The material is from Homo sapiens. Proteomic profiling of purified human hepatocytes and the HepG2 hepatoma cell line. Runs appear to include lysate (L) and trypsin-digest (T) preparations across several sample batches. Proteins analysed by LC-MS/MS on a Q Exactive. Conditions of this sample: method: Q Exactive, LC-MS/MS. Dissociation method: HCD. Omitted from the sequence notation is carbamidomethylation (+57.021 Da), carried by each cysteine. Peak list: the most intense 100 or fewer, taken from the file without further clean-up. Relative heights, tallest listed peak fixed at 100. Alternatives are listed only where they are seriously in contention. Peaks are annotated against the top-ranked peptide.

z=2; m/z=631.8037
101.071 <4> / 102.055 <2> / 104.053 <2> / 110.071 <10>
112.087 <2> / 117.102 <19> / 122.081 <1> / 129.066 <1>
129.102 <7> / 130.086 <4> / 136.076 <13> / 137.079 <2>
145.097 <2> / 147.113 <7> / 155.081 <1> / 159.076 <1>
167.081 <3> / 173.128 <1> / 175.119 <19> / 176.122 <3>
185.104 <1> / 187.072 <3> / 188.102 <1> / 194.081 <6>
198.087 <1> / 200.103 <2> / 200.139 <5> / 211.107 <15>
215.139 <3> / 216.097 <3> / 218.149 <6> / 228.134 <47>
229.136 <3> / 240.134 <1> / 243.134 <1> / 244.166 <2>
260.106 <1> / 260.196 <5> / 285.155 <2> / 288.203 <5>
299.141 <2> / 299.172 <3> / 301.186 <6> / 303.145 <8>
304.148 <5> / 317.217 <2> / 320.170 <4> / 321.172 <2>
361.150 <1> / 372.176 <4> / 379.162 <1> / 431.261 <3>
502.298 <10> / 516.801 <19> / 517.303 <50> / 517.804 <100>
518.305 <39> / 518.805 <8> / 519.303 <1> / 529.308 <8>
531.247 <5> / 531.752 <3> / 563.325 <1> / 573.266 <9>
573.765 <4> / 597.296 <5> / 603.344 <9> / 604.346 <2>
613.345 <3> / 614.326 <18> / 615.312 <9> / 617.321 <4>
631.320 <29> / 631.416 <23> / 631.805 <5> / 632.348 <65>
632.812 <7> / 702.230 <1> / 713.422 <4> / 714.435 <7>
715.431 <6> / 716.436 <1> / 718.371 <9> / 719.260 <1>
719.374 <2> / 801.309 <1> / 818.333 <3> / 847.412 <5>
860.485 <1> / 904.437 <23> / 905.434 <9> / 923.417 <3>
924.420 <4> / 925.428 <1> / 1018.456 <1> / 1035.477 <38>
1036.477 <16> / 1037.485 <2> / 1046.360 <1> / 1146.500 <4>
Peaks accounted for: Q immonium 101.071 | E immonium 102.055 | M immonium 104.053 | y1-H2O 129.102 | y1-NH3 130.086 | y1 147.113 | a2 200.139 | b2-NH3 211.107 | y2 218.149 | b2 228.134 | b2 isotope 229.136 | int. ANV 285.155 | y3 317.217 | y4 431.261 | y5 502.298 | y11-H2O 2+ 573.266 | y11-H2O 2+ isotope 573.765 | y6 617.321 | precursor 2+ 631.805 | y7 718.371 | y7 isotope 719.374 | y8 847.412 | y9 904.437 | y9 isotope 905.434 | y10-NH3 1018.456 | y10 1035.477 | y10 isotope 1036.477 | y10 2nd isotope 1037.485 | y11-NH3 1146.500
Likeliest peptide: VQMGETDANVAK, probability 99%
Molecular formula: C51H87N15O20S
Theoretical neutral mass: 1261.5973 Da
Precursor mass error: -3.5 ppm
Share of listed intensity explained: 30%
Backbone bonds with an ion: 10 of 11
Organism: Homo sapiens
Order taken from the database: V1-Q2